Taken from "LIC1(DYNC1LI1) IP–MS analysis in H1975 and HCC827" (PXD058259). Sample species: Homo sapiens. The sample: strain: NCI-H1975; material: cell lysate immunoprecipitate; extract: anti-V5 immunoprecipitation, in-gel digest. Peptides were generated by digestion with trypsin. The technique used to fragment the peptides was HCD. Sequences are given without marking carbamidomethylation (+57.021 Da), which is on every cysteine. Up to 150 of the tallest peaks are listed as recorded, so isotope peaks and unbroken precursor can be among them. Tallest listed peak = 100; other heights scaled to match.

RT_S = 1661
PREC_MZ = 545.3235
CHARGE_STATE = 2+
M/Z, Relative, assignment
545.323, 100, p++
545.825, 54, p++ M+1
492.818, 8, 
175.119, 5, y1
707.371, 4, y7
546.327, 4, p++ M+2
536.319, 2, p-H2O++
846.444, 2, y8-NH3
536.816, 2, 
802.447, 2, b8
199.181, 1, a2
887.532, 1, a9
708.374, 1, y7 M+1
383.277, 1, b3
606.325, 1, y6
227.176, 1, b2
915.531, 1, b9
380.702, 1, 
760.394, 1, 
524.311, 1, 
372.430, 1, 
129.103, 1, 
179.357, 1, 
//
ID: ILRTSSGSIR, probability 99%
Chemical formula: C45H84N16O15
Intensity explained: 93%
Cleavages seen: 5 of 9
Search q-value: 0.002
Taxon: Homo sapiens
Observed mass: 1088.632 Da